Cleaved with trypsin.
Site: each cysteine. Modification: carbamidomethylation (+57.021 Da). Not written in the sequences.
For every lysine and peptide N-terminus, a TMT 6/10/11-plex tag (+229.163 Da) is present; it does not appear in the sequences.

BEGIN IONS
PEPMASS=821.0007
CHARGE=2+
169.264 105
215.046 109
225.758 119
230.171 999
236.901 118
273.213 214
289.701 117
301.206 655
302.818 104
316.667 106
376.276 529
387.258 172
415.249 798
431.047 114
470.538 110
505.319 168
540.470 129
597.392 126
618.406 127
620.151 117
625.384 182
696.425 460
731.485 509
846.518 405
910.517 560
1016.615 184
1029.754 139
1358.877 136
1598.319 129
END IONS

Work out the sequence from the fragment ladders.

Since the precursor at m/z 821.0007 has charge 2+, its neutral mass is 1639.987 Da.

y ladder, starting at 19.018 for water plus a proton, read from the C-terminus:
y1 376.276: +357.258 = K(+229.16)
y2 505.319: +129.043 = E
y3 618.406: +113.087 = L/I
y4 731.485: +113.079 = L/I
y5 846.518: +115.033 = D
y7 1016.615: +170.097 = a gap consistent with A + V, or G + L/I
From the end of the y ladder to the whole peptide (MH+): 624.38 = a gap, left open

b series | from N-terminus | start H+ (1.007):
b1 301.206: +300.199 = A with the terminal +229.16
b2 415.249: +114.043 = N
b4 625.384: +210.135 = a gap consistent with L/I + P
b5 696.425: +71.041 = A
b7 910.517: +214.092 = a gap consistent with D + V

Joining the ladders at b 696.425 and y 846.518: 99.06 = V

From these steps alone: AN[gap 210.135]AVDLLEK. L stands for leucine or isoleucine, which have the same mass.

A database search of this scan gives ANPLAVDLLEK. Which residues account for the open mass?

210.135 Da is PL, whose residues add up to 210.137.
Calculated mass 1639.991 Da; observed 1639.987 Da.

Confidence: confident
Explained peaks:
* 376.276 = y1
* 505.319 = y2
* 618.406 = y3
* 731.485 = y4
* 846.518 = y5
* 1016.615 = y7
* 301.206 = b1
* 415.249 = b2
* 625.384 = b4
* 696.425 = b5
* 910.517 = b7
* 273.213 = a1
* 387.258 = a2
* 597.392 = a4
* 230.171 = cleaved tag